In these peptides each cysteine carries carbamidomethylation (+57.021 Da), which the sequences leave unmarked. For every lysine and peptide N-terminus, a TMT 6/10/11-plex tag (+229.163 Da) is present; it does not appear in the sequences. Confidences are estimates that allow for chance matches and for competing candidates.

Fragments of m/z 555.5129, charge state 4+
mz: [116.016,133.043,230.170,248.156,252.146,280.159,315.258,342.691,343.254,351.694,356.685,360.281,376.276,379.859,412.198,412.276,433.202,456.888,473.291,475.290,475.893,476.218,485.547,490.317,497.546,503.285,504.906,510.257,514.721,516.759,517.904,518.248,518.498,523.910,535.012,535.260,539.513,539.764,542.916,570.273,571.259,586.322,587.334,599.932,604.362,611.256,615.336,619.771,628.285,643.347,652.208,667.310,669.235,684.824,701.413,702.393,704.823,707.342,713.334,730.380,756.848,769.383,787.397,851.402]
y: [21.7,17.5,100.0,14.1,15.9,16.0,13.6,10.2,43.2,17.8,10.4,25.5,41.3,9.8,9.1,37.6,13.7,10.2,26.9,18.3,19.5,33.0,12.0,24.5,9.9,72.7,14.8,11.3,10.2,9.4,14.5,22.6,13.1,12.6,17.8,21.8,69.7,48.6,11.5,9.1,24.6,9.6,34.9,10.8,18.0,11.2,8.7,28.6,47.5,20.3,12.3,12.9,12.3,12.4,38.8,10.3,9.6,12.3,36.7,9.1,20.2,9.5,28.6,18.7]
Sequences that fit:
1. LCM(ox)GSGLNLCEPNNK with a calcium ion in place of two protons (+37.947 Da); the site is not settled, very likely
Source protein: Serotransferrin (TF, P02787)
Residues: 516-530
Protein's organism: Homo sapiens
Measured neutral mass: 2218.022 Da
Peaks accounted for: 230.170 -> intact tag, 503.285 -> b2+, 539.513 -> prec-CH4SO++++, 539.764 -> prec-CH4SO++++ 13C, 628.285 -> y8++, 343.254 -> b1+, 376.276 -> y1+, 701.413 -> y4+, 713.334 -> y10++, 587.334 -> y3-NH3+, 619.771 -> y8-NH3++, 787.397 -> b6-CH4SO+, 473.291 -> y2-NH3+, 571.259 -> y7++, 490.317 -> y2+, 643.347 -> b4-CH4SO+, 756.848 -> y11++, 851.402 -> b6+, 475.290 -> a2+, 604.362 -> y3+, 133.043 -> C(cam) immonium, 315.258 -> a1+, 684.824 -> y9++, 707.342 -> b4+, 514.721 -> y6++, 704.823 -> y10-NH3++, 586.322 -> b3-CH4SO+, 730.380 -> b5-CH4SO+

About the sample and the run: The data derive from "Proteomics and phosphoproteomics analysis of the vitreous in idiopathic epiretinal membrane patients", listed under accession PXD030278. The sample material stems from Homo sapiens. Sample details: material: vitreous humor. Peptides were produced with trypsin as the protease. Spectra were acquired by HCD fragmentation; the instrument was Orbitrap Exploris 480.